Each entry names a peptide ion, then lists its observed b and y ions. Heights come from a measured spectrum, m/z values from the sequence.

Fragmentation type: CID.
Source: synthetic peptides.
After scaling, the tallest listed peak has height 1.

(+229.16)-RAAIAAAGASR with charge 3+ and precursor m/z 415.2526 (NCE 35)
mz=175.119 int=0.20 [y1]; mz=193.639 int=0.13 [b1²⁺]; mz=229.158 int=0.11 [b2²⁺]; mz=231.127 int=0.03 [y5²⁺]; mz=262.151 int=0.05 [y2]
mz=264.676 int=0.26 [b3²⁺]; mz=266.646 int=0.02 [y6²⁺]; mz=302.164 int=0.01 [y7²⁺]; mz=321.218 int=0.20 [b4²⁺]; mz=333.188 int=0.11 [y3]
mz=356.737 int=0.64 [b5²⁺]; mz=358.706 int=0.01 [y8²⁺]; mz=386.271 int=0.03 [b1]; mz=390.210 int=0.89 [y4]; mz=392.256 int=0.92 [b6²⁺]
mz=427.774 int=0.45 [b7²⁺]; mz=429.743 int=0.02 [y10²⁺]; mz=456.285 int=0.58 [b8²⁺]; mz=457.308 int=0.51 [b2]; mz=461.247 int=0.86 [y5]
mz=491.803 int=1.00 [b9²⁺]; mz=528.346 int=0.05 [b3]; mz=532.284 int=0.67 [y6]; mz=535.319 int=0.65 [b10²⁺]; mz=603.321 int=0.52 [y7]
mz=641.430 int=0.14 [b4]; mz=712.467 int=0.14 [b5]; mz=716.405 int=0.07 [y8]; mz=783.504 int=0.09 [b6]; mz=787.442 int=0.05 [y9]
mz=854.541 int=0.01 [b7]; mz=858.479 int=0.03 [y10]; mz=911.562 int=0.04 [b8]

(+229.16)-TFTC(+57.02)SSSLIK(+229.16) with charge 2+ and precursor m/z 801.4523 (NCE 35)
mz=331.218 int=0.24 [b1]; mz=376.276 int=1.00 [y1]; mz=432.274 int=0.22 [y6²⁺]; mz=478.286 int=0.31 [b2]; mz=489.360 int=0.47 [y2]
mz=512.289 int=0.01 [y7²⁺]; mz=562.813 int=0.04 [y8²⁺]; mz=579.334 int=0.32 [b3]; mz=602.444 int=0.25 [y3]; mz=636.347 int=0.06 [y9²⁺]
mz=689.476 int=0.42 [y4]; mz=739.365 int=0.29 [b4]; mz=776.508 int=0.43 [y5]; mz=826.397 int=0.24 [b5]; mz=863.540 int=0.48 [y6]
mz=913.429 int=0.26 [b6]; mz=1000.461 int=0.33 [b7]; mz=1023.571 int=0.52 [y7]; mz=1113.545 int=0.58 [b8]; mz=1124.618 int=0.53 [y8]
mz=1226.629 int=0.79 [b9]; mz=1271.687 int=0.51 [y9]

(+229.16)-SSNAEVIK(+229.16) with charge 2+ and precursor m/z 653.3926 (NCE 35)
mz=317.202 int=0.14 [b1]; mz=376.276 int=1.00 [y1]; mz=394.758 int=0.02 [y5²⁺]; mz=404.234 int=0.15 [b2]; mz=451.779 int=0.02 [y6²⁺]
mz=489.360 int=0.64 [y2]; mz=495.295 int=0.01 [y7²⁺]; mz=518.277 int=0.31 [b3]; mz=588.428 int=0.78 [y3]; mz=589.314 int=0.43 [b4]
mz=717.471 int=0.41 [y4]; mz=718.357 int=0.92 [b5]; mz=788.508 int=0.36 [y5]; mz=817.425 int=0.93 [b6]; mz=902.551 int=0.28 [y6]
mz=930.509 int=0.86 [b7]; mz=989.583 int=0.36 [y7]

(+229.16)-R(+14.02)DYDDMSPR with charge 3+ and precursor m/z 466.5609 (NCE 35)
mz=136.589 int=0.10 [y2²⁺]; mz=175.119 int=0.16 [y1]; mz=180.106 int=0.04 [y3²⁺]; mz=200.647 int=0.03 [b1²⁺]; mz=258.161 int=0.18 [b2²⁺]
mz=272.172 int=0.07 [y2]; mz=303.139 int=0.11 [y5²⁺]; mz=339.692 int=0.05 [b3²⁺]; mz=359.204 int=0.20 [y3]; mz=360.653 int=0.12 [y6²⁺]
mz=397.206 int=0.81 [b4²⁺]; mz=400.287 int=0.15 [b1]; mz=442.184 int=0.58 [y7²⁺]; mz=454.719 int=1.00 [b5²⁺]; mz=490.244 int=0.41 [y4]
mz=499.698 int=0.10 [y8²⁺]; mz=515.314 int=0.12 [b2]; mz=520.239 int=0.12 [b6²⁺]; mz=563.755 int=0.23 [b7²⁺]; mz=605.271 int=0.51 [y5]
mz=612.282 int=0.20 [b8²⁺]; mz=678.377 int=0.02 [b3]; mz=720.298 int=0.03 [y6]; mz=793.404 int=0.01 [b4]; mz=883.361 int=0.08 [y7]
mz=908.431 int=0.01 [b5]

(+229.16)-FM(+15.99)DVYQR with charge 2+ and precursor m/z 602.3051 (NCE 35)
mz=175.119 int=0.03 [y1]; mz=377.239 int=0.03 [b1]; mz=466.241 int=0.02 [y3]; mz=524.274 int=0.04 [b2]; mz=565.309 int=1.00 [y4]
mz=639.301 int=0.64 [b3]; mz=680.336 int=0.02 [y5]; mz=738.369 int=0.11 [b4]; mz=827.372 int=0.02 [y6]; mz=901.433 int=0.07 [b5]
mz=1029.491 int=0.09 [b6]

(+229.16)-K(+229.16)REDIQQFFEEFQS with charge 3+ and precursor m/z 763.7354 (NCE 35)
mz=381.177 int=0.01 [y3]; mz=494.303 int=0.13 [b4²⁺]; mz=550.845 int=0.04 [b5²⁺]; mz=614.874 int=0.07 [b6²⁺]; mz=678.904 int=0.14 [b7²⁺]
mz=743.529 int=0.01 [b2]; mz=752.438 int=0.10 [b8²⁺]; mz=825.972 int=0.26 [b9²⁺]; mz=890.493 int=0.40 [b10²⁺]; mz=933.399 int=0.01 [y7]
mz=955.015 int=1.00 [b11²⁺]; mz=1028.549 int=0.80 [b12²⁺]; mz=1092.578 int=0.03 [b13²⁺]

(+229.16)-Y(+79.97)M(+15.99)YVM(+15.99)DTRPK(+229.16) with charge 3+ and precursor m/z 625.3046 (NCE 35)
mz=315.218 int=0.02 [y3²⁺]; mz=365.742 int=1.00 [y4²⁺]; mz=376.276 int=0.04 [y1]; mz=423.256 int=0.06 [y5²⁺]; mz=473.328 int=0.19 [y2]
mz=496.773 int=0.04 [y6²⁺]; mz=546.308 int=0.03 [y7²⁺]; mz=701.357 int=0.05 [y9²⁺]; mz=783.299 int=0.02 [b3]; mz=882.367 int=0.05 [b4]
mz=1029.402 int=0.02 [b5]; mz=1144.429 int=0.20 [b6]

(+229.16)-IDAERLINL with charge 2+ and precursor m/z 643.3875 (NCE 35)
mz=246.145 int=0.03 [y2]; mz=314.711 int=0.01 [y5²⁺]; mz=343.254 int=0.11 [b1]; mz=407.735 int=0.14 [b5²⁺]; mz=458.281 int=0.62 [b2]
mz=464.277 int=0.09 [b6²⁺]; mz=472.313 int=0.01 [y4]; mz=520.819 int=0.19 [b7²⁺]; mz=529.318 int=0.17 [b3]; mz=577.840 int=1.00 [b8²⁺]
mz=628.414 int=0.16 [y5]; mz=658.361 int=0.15 [b4]; mz=757.457 int=0.03 [y6]; mz=814.462 int=0.02 [b5]; mz=828.494 int=0.61 [y7]
mz=927.546 int=0.02 [b6]; mz=943.521 int=0.25 [y8]; mz=1040.630 int=0.04 [b7]

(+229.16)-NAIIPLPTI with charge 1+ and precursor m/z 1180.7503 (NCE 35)
mz=344.213 int=0.07 [b1]; mz=415.250 int=0.23 [b2]; mz=528.334 int=0.63 [b3]; mz=540.339 int=0.04 [y5]; mz=641.418 int=1.00 [b4]
mz=653.423 int=0.05 [y6]; mz=738.471 int=0.08 [b5]; mz=851.555 int=0.67 [b6]; mz=1049.656 int=0.11 [b8]

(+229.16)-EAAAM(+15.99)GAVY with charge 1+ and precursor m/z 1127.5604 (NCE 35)
mz=359.213 int=0.05 [b1]; mz=430.250 int=0.10 [b2]; mz=501.287 int=0.20 [b3]; mz=572.324 int=0.28 [b4]; mz=719.360 int=0.15 [b5]
mz=769.355 int=0.01 [y8]; mz=776.381 int=0.12 [b6]; mz=847.418 int=0.60 [b7]; mz=946.487 int=1.00 [b8]

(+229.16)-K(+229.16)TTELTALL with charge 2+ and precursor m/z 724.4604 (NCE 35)
mz=459.787 int=0.08 [b4²⁺]; mz=516.329 int=0.10 [b5²⁺]; mz=566.853 int=0.24 [b6²⁺]; mz=587.428 int=0.01 [b1]; mz=602.371 int=1.00 [b7²⁺]
mz=659.397 int=0.59 [y6]; mz=918.566 int=0.02 [b4]; mz=1031.650 int=0.02 [b5]; mz=1132.698 int=0.01 [b6]; mz=1203.735 int=0.02 [b7]

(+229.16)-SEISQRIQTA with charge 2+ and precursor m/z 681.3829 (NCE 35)
mz=317.202 int=0.10 [b1]; mz=319.161 int=0.02 [y3]; mz=446.245 int=0.43 [b2]; mz=458.764 int=0.02 [y8²⁺]; mz=465.764 int=0.25 [b6²⁺]
mz=522.306 int=0.11 [b7²⁺]; mz=523.285 int=0.02 [y9²⁺]; mz=559.329 int=0.31 [b3]; mz=586.335 int=1.00 [b8²⁺]; mz=588.346 int=0.08 [y5]
mz=636.859 int=0.57 [b9²⁺]; mz=646.361 int=0.86 [b4]; mz=716.405 int=0.06 [y6]; mz=774.419 int=0.13 [b5]; mz=803.437 int=0.25 [y7]
mz=916.521 int=0.35 [y8]; mz=930.521 int=0.04 [b6]; mz=1043.605 int=0.04 [b7]; mz=1045.564 int=0.14 [y9]; mz=1171.663 int=0.04 [b8]

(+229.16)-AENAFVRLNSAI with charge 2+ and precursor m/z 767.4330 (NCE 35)
mz=301.207 int=0.18 [b1]; mz=386.737 int=0.03 [y7²⁺]; mz=430.250 int=0.42 [b2]; mz=495.790 int=0.05 [y9²⁺]; mz=509.288 int=0.46 [b7²⁺]
mz=517.298 int=0.02 [y5]; mz=544.293 int=0.37 [b3]; mz=552.812 int=0.02 [y10²⁺]; mz=565.830 int=0.09 [b8²⁺]; mz=615.330 int=0.80 [b4]
mz=617.333 int=0.07 [y11²⁺]; mz=622.851 int=1.00 [b9²⁺]; mz=666.367 int=0.39 [b10²⁺]; mz=673.399 int=0.27 [y6]; mz=701.886 int=0.88 [b11²⁺]
mz=772.468 int=0.10 [y7]; mz=861.467 int=0.60 [b6]; mz=919.536 int=0.28 [y8]; mz=990.573 int=0.27 [y9]; mz=1017.568 int=0.07 [b7]
mz=1104.616 int=0.59 [y10]; mz=1130.652 int=0.04 [b8]; mz=1233.659 int=0.32 [y11]; mz=1244.695 int=0.05 [b9]; mz=1331.727 int=0.01 [b10]